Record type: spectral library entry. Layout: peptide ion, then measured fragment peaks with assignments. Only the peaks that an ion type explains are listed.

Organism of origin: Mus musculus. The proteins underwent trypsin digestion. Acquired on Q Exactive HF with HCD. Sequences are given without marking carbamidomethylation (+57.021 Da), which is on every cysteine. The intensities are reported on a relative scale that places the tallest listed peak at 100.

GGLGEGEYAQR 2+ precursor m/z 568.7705
86.097 / 100 <imm. L/I>
87.056 / 6 <a2>
136.076 / 9 <imm. Y>
175.119 / 18 <y1>
228.134 / 7 <b3>
374.216 / 7 <y3>
537.280 / 17 <y4>
666.321 / 6 <y5>
723.342 / 45 <y6>
852.387 / 13 <y7>
909.406 / 36 <y8>
Posterior probability: 0.99

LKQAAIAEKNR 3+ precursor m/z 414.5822
86.097 / 100 <imm. L/I>
175.120 / 13 <y1>
200.103 / 14 <internal QA>
264.651 / 12 <y4-18^2+>
309.171 / 16 <y5^2+>
365.714 / 19 <y6^2+>
417.257 / 23 <y3>
436.750 / 25 <y8^2+>
491.777 / 42 <y9-18^2+>
492.271 / 69 <y9-17^2+>
512.323 / 19 <b5>
546.301 / 27 <y4>
564.827 / 23 <y10^2+>
617.337 / 74 <y5>
730.424 / 19 <y6>
801.448 / 23 <y7>
Posterior probability: 0.99

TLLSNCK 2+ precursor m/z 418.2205
74.061 / 16 <a1>
84.081 / 45 <imm. K-17>
86.097 / 67 <imm. L/I>
87.056 / 7 <imm. N>
129.102 / 75 <y1-18>
130.086 / 12 <y1-17>
133.043 / 12 <imm. C(cam)>
147.113 / 21 <y1>
187.144 / 100 <a2>
215.139 / 26 <b2>
307.144 / 11 <y2>
508.219 / 17 <y4>
621.303 / 22 <y5>
Posterior probability: 0.98

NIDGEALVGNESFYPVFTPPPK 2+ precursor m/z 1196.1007
200.139 / 13 <a2>
228.135 / 9 <b2>
244.165 / 13 <y2>
258.107 / 6 <internal GEA>
302.099 / 6 <internal DGE>
341.218 / 27 <y3>
343.160 / 5 <b3>
373.133 / 10 <internal DGEA>
438.271 / 100 <y4>
529.225 / 4 <b5>
539.320 / 14 <y5>
583.234 / 14 <b6-17>
600.260 / 19 <b6>
686.380 / 6 <y6>
696.318 / 16 <b7-17>
713.345 / 14 <b7>
795.389 / 5 <b8-17>
812.418 / 9 <b8>
882.508 / 32 <y8>
1045.580 / 15 <y9>
1192.629 / 6 <y10>
1279.670 / 14 <y11>
1408.705 / 6 <y12>
1522.765 / 6 <y13>
1562.733 / 5 <y14-17>
1579.777 / 47 <y14>
1678.843 / 22 <y15>
1791.911 / 6 <y16>
Posterior probability: 0.99

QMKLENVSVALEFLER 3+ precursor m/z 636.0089
159.113 / 14 <internal VS-28>
175.119 / 49 <y1>
187.108 / 13 <internal VS>
215.139 / 26 <internal LE-28>
243.134 / 17 <internal LE>
304.162 / 17 <y2>
417.244 / 11 <y3>
456.733 / 16 <b8-18^2+>
564.314 / 55 <y4>
693.358 / 83 <y5>
727.343 / 14 <b6-17>
744.368 / 15 <b6>
806.440 / 79 <y6>
866.450 / 12 <b15^2+>
877.478 / 100 <y7>
912.455 / 16 <b8-18>
976.541 / 37 <y8>
1063.576 / 37 <y9>
Posterior probability: 0.99

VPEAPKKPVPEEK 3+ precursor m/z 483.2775
102.055 / 15 <imm. E>
129.102 / 87 <y1-18>
130.086 / 16 <y1-17>
147.113 / 16 <y1>
169.133 / 36 <a2>
197.129 / 18 <b2>
199.107 / 28 <internal PE-28>
226.154 / 54 <internal PK>
227.103 / 50 <internal PE>
258.144 / 23 <y2-18>
276.155 / 34 <y2>
297.192 / 16 <internal APK>
298.139 / 27 <internal PEA>
349.689 / 23 <y6^2+>
354.249 / 18 <internal PKK>
356.145 / 14 <internal PEE>
425.286 / 12 <internal APKK>
450.253 / 51 <y12^3+>
502.250 / 100 <y4>
526.309 / 15 <y9^2+>
561.828 / 25 <y10^2+>
626.347 / 19 <y11^2+>
674.876 / 59 <y12^2+>
698.370 / 71 <y6>
826.466 / 12 <y7>
847.508 / 17 <b8>
Posterior probability: 0.99